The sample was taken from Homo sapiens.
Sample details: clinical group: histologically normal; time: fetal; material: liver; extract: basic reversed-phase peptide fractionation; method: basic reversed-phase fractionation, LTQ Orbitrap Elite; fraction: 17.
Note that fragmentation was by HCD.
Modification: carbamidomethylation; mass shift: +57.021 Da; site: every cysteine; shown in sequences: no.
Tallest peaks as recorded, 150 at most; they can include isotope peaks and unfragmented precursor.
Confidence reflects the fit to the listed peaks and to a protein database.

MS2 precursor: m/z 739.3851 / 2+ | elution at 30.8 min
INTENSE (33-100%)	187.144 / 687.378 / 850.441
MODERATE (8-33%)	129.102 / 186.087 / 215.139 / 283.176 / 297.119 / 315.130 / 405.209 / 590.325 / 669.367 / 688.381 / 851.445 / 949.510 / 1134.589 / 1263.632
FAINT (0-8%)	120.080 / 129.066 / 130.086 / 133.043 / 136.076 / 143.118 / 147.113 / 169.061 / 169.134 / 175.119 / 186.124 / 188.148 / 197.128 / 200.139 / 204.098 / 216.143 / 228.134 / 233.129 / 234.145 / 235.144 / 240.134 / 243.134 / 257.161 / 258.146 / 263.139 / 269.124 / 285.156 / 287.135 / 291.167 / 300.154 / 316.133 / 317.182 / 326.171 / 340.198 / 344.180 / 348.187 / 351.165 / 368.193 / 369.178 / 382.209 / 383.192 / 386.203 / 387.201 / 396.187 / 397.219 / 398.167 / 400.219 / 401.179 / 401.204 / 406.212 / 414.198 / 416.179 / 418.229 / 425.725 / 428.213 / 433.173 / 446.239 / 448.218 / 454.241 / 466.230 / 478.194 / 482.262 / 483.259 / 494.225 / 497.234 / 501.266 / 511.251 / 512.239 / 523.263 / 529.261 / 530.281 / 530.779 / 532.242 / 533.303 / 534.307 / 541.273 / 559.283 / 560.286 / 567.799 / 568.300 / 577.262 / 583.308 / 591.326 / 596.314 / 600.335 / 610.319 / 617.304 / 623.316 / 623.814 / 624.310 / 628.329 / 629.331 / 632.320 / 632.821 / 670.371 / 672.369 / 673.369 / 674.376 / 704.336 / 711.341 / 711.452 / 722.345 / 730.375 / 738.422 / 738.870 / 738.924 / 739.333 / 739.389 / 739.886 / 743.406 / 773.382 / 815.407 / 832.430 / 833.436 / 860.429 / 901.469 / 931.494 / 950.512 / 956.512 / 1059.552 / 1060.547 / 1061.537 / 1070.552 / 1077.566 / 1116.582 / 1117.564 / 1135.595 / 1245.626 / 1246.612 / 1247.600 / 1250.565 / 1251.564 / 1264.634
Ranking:
#1 TLEGQVYPGKGGGSK	99%
Formula: C64H104N18O22 | Theoretical neutral mass: 1476.7573 Da | Error: -1.1 ppm | Matched intensity: 83% | Bond coverage: 13 of 14 | Protein match: LRP chaperone MESD (MESD, Q14696) | Position in protein: 184-198 | Protein's organism: Homo sapiens | Observed mass: 1476.756 Da | Stretches of unproven order: T1-L2
Ions assigned:
129.102: y1-H2O
130.086: y1-NH3
136.076: immonium Y
147.113: y1
186.087: internal-GQ
186.124: internal-GK
187.144: a2
188.148: a2 isotope
197.128: b2-H2O
200.139: internal-QV-CO
215.139: b2
216.143: b2 isotope
228.134: internal-QV
234.145: y2
235.144: internal-VY-CO
243.134: internal-LE
263.139: internal-VY
283.176: internal-PGK
285.156: internal-GQV
291.167: y3
297.119: internal-EGQ-H2O
300.154: internal-LEG
315.130: internal-EGQ
316.133: internal-EGQ isotope
326.171: b3-H2O
340.198: internal-PGKG
344.180: b3
348.187: y4
383.192: b4-H2O
387.201: y5-H2O
397.219: internal-PGKGG
401.204: b4
405.209: y5
406.212: y5 isotope
414.198: internal-EGQV
425.725: y9++
428.213: internal-LEGQ
446.239: internal-YPGK
448.218: internal-GQVY
454.241: internal-PGKGGG
501.266: a5
511.251: b5-H2O
512.239: b5-NH3
529.261: b5
530.281: y11-H2O++
530.779: y11-NH3++
533.303: y6
534.307: y6 isotope
559.283: y12-NH3++
567.799: y12++
568.300: y12++ isotope
590.325: y7
591.326: y7 isotope
600.335: a6
610.319: b6-H2O
623.316: y13-H2O++
623.814: y13-H2O++ isotope
624.310: y13-H2O++ 2nd isotope
628.329: b6
629.331: b6 isotope
632.320: y13++
632.821: y13++ isotope
669.367: y8-H2O
670.371: y8-H2O isotope
687.378: y8
688.381: y8 isotope
730.375: parent-H2O++
739.389: parent++
739.886: parent++ isotope
773.382: b7-H2O
832.430: y9-H2O
833.436: y9-H2O isotope
850.441: y9
851.445: y9 isotope
931.494: y10-H2O
949.510: y10
950.512: y10 isotope
1059.552: y11-H2O
1060.547: y11-NH3
1077.566: y11
1116.582: y12-H2O
1117.564: y12-NH3
1134.589: y12
1135.595: y12 isotope
1245.626: y13-H2O
1246.612: y13-NH3
1263.632: y13
1264.634: y13 isotope